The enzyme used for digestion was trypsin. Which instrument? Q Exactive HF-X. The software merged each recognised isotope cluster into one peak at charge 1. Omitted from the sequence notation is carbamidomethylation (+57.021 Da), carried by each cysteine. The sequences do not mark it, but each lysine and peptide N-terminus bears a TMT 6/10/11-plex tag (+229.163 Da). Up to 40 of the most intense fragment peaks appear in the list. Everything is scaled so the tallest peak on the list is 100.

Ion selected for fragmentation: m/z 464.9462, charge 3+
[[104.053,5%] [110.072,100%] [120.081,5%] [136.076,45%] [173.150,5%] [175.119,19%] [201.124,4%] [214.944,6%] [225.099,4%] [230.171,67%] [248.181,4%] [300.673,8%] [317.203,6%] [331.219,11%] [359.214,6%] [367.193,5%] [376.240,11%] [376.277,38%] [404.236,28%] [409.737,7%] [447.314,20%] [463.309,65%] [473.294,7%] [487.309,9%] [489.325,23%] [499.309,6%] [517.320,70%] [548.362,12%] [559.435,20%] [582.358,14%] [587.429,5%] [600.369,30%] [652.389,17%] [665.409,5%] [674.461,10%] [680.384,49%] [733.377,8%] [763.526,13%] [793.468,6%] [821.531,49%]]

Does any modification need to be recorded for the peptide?
No, there is none to report.

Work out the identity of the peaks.
y1 376.277; y2 463.309; y3 600.369; b1 317.203; b2 404.236; b3 517.320; b4 680.384; b5 793.468; y3-H2O 582.358; b3-H2O 499.309; a2 376.240; a3 489.325; a4 652.389; int. SL 201.124; int. HS 225.099; immonium H 110.072; immonium Y 136.076; intact tag 230.171

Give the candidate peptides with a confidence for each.
#1 SSLYIHSK (firm)